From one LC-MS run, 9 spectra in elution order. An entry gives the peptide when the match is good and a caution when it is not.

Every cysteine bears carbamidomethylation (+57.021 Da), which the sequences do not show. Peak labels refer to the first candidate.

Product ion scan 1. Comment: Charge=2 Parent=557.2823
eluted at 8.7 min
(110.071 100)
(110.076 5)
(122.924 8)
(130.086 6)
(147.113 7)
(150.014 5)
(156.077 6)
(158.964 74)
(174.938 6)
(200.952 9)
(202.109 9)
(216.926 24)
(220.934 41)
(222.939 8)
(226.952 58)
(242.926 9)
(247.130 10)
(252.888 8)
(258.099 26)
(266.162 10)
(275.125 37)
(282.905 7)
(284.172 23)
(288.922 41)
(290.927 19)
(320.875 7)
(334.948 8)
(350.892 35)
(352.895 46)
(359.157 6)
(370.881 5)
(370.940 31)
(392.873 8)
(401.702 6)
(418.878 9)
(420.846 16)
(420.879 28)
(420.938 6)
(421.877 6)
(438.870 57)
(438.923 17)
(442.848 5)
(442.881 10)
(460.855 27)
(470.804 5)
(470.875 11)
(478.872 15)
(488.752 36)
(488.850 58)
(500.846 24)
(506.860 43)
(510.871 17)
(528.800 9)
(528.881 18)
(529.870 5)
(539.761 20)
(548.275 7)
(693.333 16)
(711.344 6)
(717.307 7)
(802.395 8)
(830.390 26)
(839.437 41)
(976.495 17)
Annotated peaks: 110.071: imm(H), 839.437: y7, 275.125: b2, 488.752: y8(2+), 830.390: b7, 284.172: y2, 976.495: y8, 266.162: y2-18, 247.130: a2, 802.395: a7, 548.275: p-18(2+), 717.307: b6, 147.113: y1, 130.086: y1-17, 359.157: b6(2+)
Best candidate: HHGQEQLHK 0.98
Precursor error: +2.3 ppm
Residues the ladder does not order: G3-Q6

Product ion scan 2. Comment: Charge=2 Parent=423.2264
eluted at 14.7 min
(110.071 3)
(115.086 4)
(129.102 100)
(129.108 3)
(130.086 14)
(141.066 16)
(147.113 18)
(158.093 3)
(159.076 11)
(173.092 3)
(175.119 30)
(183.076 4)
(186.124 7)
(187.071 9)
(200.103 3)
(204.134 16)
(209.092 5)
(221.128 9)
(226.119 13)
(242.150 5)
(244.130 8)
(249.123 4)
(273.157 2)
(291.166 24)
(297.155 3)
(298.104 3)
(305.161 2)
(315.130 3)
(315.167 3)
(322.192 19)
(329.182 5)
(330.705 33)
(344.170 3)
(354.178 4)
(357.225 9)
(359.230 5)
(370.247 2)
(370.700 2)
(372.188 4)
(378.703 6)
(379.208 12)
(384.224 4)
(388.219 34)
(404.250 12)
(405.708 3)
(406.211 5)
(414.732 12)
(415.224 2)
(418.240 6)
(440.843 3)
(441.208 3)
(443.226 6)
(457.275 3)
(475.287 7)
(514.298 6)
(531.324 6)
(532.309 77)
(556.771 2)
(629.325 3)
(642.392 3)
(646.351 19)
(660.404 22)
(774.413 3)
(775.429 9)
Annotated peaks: 175.119: y1, 646.351: y5, 531.324: y4, 418.240: y3, 514.298: y4-17, 378.703: y6-18(2+), 183.076: b2-17, 200.103: b2, 774.413: y6, 298.104: b3-17, 158.093: y1-17, 315.130: b3, 315.167: y5-17(2+), 629.325: y5-17
Best candidate: AQDLKDR 0.70 or AQDIKDR 0.20
Apparently also in the isolation window: ADKGALSGK [z=2] - 147.113: y1, 187.071: b2, 204.134: y2, 291.166: y3, 372.188: b4, 404.250: y4, 443.226: b5, 475.287: y5, 532.309: y6, 660.404: y7, 775.429: y8

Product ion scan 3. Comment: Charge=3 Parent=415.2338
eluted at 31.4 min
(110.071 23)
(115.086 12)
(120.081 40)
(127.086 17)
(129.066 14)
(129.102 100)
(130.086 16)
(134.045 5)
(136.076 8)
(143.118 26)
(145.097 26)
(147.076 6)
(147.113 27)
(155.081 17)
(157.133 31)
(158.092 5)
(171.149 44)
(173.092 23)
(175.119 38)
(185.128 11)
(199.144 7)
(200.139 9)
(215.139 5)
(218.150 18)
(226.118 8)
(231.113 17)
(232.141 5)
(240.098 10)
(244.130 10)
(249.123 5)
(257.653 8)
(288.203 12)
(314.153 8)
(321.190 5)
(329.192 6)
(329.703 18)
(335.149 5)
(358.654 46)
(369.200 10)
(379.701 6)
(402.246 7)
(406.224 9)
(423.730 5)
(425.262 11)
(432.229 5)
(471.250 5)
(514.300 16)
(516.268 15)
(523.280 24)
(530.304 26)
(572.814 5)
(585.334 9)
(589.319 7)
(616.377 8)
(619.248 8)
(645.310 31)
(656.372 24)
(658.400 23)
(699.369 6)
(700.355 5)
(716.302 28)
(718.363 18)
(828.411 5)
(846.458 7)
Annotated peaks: 129.102: y1-18, 171.149: a2, 147.113: y1, 523.280: y10(2+), 718.363: y6, 218.150: y2, 130.086: y1-17, 200.139: y2-18, 199.144: b2, 846.458: y7, 589.319: y5, 423.730: y7(2+), 700.355: y6-18, 572.814: y11(2+)
Best candidate: VVGAAKEEIEAK 0.99
Precursor error: -1.9 ppm
Residues the ladder does not order: G3-A5, E8-E10

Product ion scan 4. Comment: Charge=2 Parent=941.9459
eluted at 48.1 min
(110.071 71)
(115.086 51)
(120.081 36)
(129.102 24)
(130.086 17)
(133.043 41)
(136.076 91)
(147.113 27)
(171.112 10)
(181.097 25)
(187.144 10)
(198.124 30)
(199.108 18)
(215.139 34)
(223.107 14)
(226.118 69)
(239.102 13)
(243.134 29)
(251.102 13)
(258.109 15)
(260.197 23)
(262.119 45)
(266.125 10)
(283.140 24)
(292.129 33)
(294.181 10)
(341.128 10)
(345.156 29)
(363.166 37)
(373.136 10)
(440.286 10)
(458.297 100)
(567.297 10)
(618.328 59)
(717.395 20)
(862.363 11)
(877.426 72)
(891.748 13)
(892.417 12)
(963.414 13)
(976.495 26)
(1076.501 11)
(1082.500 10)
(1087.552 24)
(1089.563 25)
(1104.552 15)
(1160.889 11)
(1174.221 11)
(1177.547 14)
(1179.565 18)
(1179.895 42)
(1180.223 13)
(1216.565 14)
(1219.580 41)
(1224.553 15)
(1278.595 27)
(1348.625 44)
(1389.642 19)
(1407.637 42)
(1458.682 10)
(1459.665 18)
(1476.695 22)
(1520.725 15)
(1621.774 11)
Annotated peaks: 136.076: imm(Y), 110.071: imm(H), 226.118: int. GPA, 262.119: b2, 1407.637: y14, 363.166: b3, 120.081: imm(F), 345.156: b3-18, 1278.595: y13, 1520.725: y15, 1177.547: y12, 239.102: y2, 963.414: y10, 1076.501: y11, 862.363: y9, 1621.774: y16
Best candidate: FNTIETTLTHSSGPASYG 0.99
Precursor error: +1.5 ppm
Residues the ladder does not order: F1-N2, H10-S16, Y17-G18

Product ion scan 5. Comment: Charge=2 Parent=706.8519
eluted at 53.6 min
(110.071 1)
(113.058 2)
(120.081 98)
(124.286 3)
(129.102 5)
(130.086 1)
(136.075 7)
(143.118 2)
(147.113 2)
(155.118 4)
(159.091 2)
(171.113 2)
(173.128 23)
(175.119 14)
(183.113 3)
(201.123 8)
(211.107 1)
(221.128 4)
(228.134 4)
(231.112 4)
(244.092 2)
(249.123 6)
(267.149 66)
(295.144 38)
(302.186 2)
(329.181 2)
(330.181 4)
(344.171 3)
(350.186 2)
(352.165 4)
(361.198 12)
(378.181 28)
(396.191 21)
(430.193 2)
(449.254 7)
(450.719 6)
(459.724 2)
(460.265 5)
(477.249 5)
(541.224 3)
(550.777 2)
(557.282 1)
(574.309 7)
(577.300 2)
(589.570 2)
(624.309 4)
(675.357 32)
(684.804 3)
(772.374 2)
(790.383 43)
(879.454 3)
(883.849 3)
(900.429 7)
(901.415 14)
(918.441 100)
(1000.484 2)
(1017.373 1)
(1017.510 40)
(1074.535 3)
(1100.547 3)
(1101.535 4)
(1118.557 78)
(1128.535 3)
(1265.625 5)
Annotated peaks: 918.441: y7, 120.081: imm(F), 1118.557: y9, 267.149: a2, 790.383: y6, 1017.510: y8, 295.144: b2, 675.357: y5, 378.181: b3-18, 173.128: int. TV-28, 396.191: b3, 175.119: y1, 901.415: y7-17, 361.198: y2, 201.123: int. TV, 900.429: y7-18, 574.309: y4, 450.719: y7-18(2+), 249.123: int. FT, 460.265: y3, 477.249: b4-18, 1265.625: y10, 1101.535: y9-17, 624.309: y10-18(2+), 221.128: int. FT-28, 231.112: int. FT-18, 228.134: int. VQ, 1100.547: y9-18, 344.171: y2-17, 183.113: int. TV-18, 459.724: y7(2+), 244.092: int. QD, 159.091: imm(W), 1000.484: y8-17, 550.777: y9-18(2+), 329.181: int. TVQ, 772.374: y6-18, 430.193: int. DTNV, 557.282: y4-17
Best candidate: FFTVQDTNVWR 0.99
Precursor error: +0.6 ppm
Residues the ladder does not order: none

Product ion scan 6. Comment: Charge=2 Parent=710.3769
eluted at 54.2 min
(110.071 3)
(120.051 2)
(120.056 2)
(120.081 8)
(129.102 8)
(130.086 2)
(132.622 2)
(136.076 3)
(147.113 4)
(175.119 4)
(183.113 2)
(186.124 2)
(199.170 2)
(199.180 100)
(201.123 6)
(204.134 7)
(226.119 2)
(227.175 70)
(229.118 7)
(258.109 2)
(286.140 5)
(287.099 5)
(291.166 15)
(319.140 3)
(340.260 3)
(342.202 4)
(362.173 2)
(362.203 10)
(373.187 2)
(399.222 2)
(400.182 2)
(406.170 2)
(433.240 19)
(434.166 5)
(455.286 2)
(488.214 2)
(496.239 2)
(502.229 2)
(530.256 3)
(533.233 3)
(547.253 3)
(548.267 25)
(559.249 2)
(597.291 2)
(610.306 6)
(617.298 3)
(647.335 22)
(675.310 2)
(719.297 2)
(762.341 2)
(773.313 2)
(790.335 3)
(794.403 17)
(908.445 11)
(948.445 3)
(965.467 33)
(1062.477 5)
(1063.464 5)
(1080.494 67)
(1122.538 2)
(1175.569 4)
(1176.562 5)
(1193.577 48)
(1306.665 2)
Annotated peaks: 199.180: a2, 227.175: b2, 1080.494: y11, 1193.577: y12, 965.467: y10, 548.267: y6, 647.335: y7, 433.240: y5, 794.403: y8, 291.166: y3, 908.445: y9, 362.203: y4, 120.081: imm(F), 129.102: y1-18, 229.118: int. ID, 204.134: y2, 201.123: int. ID-28, 434.166: int. DGNF, 1063.464: y11-17, 1176.562: y12-17, 286.140: int. IDG, 287.099: int. DGN, 1062.477: y11-18, 147.113: y1, 1175.569: y12-18, 342.202: int. LID, 948.445: y10-17, 319.140: int. GNF, 530.256: y6-18, 340.260: b3, 1306.665: y13, 597.291: y12(2+), 400.182: int. IDGN, 455.286: b4, 130.086: y1-17, 399.222: int. LIDG, 186.124: y2-18, 362.173: int. FVD, 258.109: int. DAA
Best candidate: LLIDGNFVDAASGK 0.99
Precursor error: -0.9 ppm
Residues the ladder does not order: none

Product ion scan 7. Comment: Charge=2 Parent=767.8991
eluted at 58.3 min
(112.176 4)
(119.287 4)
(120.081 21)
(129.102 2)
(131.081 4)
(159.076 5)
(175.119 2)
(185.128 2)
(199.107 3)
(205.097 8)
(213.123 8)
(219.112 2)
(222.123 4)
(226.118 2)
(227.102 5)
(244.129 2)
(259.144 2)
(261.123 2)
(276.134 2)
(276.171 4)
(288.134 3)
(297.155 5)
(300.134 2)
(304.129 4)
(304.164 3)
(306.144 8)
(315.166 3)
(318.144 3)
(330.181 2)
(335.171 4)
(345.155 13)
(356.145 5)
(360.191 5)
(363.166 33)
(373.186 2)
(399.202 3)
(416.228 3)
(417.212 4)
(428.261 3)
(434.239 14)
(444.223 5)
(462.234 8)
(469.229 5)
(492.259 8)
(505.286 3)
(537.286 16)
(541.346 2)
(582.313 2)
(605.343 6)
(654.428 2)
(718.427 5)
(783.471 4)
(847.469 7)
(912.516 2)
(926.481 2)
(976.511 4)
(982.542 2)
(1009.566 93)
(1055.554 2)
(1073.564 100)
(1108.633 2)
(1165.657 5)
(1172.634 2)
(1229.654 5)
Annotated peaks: 1073.564: y9, 1009.566: y9-64, 363.166: b4, 120.081: imm(F), 537.286: y9(2+), 434.239: a5, 345.155: b4-18, 462.234: b5, 306.144: b3, 492.259: y4, 205.097: int. FG, 847.469: y7, 605.343: y5, 1229.654: y11, 356.145: int. PEE, 1165.657: y11-64, 227.102: int. PE, 159.076: b2, 444.223: b5-18, 469.229: int. PEEI, 718.427: y6, 976.511: y8, 335.171: a4, 783.471: y7-64, 131.081: a2, 288.134: b3-18, 505.286: y9-64(2+), 304.164: int. FGV, 428.261: y4-64, 199.107: int. PE-28, 654.428: y6-64, 541.346: y5-64, 1055.554: y9-18, 175.119: y1, 912.516: y8-64, 582.313: int. PEEII, 1108.633: y10-64, 1172.634: y10, 276.134: int. AFG, 219.112: int. AF
Best candidate: SAFGVPEEIIGLM[+15.9949]R 0.99
Precursor error: -1.6 ppm
Residues the ladder does not order: S1-A2, G11-M13

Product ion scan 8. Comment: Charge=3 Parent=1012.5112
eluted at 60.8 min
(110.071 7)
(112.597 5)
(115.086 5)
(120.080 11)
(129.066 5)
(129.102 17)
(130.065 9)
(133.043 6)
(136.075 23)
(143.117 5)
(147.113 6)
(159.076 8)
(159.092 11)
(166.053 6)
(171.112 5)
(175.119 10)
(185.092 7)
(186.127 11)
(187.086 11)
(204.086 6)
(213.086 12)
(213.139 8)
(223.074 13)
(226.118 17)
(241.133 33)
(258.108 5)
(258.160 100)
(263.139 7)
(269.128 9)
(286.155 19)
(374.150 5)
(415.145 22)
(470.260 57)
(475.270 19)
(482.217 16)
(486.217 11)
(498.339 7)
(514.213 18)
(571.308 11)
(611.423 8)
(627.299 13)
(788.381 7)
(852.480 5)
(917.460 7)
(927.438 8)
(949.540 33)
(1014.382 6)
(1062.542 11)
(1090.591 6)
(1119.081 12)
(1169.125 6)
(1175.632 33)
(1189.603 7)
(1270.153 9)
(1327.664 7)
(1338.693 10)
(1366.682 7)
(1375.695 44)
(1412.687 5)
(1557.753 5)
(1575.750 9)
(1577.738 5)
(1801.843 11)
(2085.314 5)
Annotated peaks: 258.160: a2, 470.260: y4, 1375.695: y25(2+), 1175.632: y11, 949.540: y9, 136.075: imm(Y), 415.145: int. PDSD, 286.155: b2, 475.270: y9(2+), 514.213: int. PDSDV, 129.102: y1-18, 627.299: int. PDSDVI, 1119.081: y20(2+), 213.086: int. PD, 571.308: y5, 159.092: imm(W), 1062.542: y19(2+), 1338.693: y12, 185.092: int. PD-28, 917.460: y25(3+), 1366.682: y25-18(2+), 147.113: y1, 852.480: y8
Best candidate: WVPDSDVITQALEDKYPEPPLATPPEK 0.90
Precursor error: -1.9 ppm
Residues the ladder does not order: W1-V2, P3-V7, T9-K15, P17-E18, P20-A22, P24-E26

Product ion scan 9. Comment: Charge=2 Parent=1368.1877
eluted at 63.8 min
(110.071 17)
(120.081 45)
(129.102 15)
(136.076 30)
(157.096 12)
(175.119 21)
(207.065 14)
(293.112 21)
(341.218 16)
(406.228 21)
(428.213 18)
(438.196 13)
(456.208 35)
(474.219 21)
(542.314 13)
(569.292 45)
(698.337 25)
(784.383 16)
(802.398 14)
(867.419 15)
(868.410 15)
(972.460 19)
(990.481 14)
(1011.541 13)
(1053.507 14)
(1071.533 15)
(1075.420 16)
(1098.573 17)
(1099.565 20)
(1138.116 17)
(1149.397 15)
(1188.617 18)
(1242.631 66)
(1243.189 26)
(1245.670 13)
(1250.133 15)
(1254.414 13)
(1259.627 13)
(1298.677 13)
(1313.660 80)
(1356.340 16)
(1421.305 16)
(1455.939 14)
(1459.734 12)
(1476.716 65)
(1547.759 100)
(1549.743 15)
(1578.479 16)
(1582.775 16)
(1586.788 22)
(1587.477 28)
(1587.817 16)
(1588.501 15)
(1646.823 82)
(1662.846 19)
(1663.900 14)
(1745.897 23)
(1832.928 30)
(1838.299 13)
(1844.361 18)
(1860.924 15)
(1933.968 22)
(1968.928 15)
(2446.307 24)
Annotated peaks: 1547.759: y15, 1646.823: y16, 1313.660: y13, 1242.631: y12, 1476.716: y14, 569.292: y5, 456.208: b5-18, 136.076: imm(Y), 1832.928: y18, 698.337: y6, 1745.897: y17, 1933.968: y19, 406.228: y4, 293.112: int. EY, 474.219: b5, 972.460: b10-18, 1188.617: b12, 1098.573: y10, 784.383: b8-18, 341.218: int. IIN, 129.102: y1-18, 1071.533: b11-18, 990.481: b10, 802.398: b8, 1011.541: y9, 1259.627: b13
Best candidate: EGSSIINTTSVVAYAGSSSLLEYASTK 0.99
Precursor error: +2.2 ppm
Residues the ladder does not order: E1-I5, I6-T8, G16-S17, S19-L21, A24-K27

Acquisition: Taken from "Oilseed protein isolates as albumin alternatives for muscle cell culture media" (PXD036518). Experimental condition: organism: Brassica napus; material: rapeseed protein isolate; extract: alkaline extraction, acid precipitation, soluble at pH 7.2, ultrafiltration 3 kDa. The enzyme used for digestion was trypsin. Tandem mass spectra were obtained on Orbitrap Exploris 480 by means of HCD fragmentation.